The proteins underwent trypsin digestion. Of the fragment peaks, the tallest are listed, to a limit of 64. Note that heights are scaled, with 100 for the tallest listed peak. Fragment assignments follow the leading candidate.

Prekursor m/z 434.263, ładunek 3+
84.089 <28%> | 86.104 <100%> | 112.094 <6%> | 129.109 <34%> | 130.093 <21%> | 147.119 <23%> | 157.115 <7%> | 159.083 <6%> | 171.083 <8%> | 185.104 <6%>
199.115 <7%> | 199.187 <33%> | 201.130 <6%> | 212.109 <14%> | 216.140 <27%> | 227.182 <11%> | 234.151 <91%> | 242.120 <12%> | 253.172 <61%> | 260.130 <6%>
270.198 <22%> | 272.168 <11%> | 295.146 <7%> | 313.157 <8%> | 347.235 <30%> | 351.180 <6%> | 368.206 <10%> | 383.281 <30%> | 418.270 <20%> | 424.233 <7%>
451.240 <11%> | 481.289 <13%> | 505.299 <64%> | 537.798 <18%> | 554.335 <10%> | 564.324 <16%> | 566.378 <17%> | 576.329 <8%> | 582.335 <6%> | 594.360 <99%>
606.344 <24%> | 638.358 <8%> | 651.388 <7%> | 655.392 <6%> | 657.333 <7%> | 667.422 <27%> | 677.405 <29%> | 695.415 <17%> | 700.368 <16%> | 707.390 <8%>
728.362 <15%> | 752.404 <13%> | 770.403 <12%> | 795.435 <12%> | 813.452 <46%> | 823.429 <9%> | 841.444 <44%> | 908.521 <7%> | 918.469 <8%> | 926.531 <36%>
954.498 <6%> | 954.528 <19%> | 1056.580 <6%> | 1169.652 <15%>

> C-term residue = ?
Residue: lysine (K).

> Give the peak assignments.
- y3, 347.24
- int RPN, 368.21
- b3, 383.28
- y4, 418.27
- y9-NH3²⁺, 451.24
- int LRPN, 481.29
- y5, 505.30
- y10²⁺, 537.80
- y6, 606.34
- a6, 667.42
- b6-H2O, 677.41
- b6, 695.42
- y7, 707.39
- b9, 954.53
- y10-H2O, 1056.58
- y11-H2O, 1169.65

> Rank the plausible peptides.
LLRPNTTSALSK, probability 0.99

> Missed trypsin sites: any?
Missed sites: 0.

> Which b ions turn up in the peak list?
b3, b6 and b9.

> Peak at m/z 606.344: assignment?
mz=606.344; ion=y6; description=the last 6 residues (TSALSK), charge 1+

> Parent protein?
TonB-dependent receptor (EC547_05170, A0AB37UZX8, Helicobacter pylori), residues 264 to 275; number of other genes with the same peptide: 39.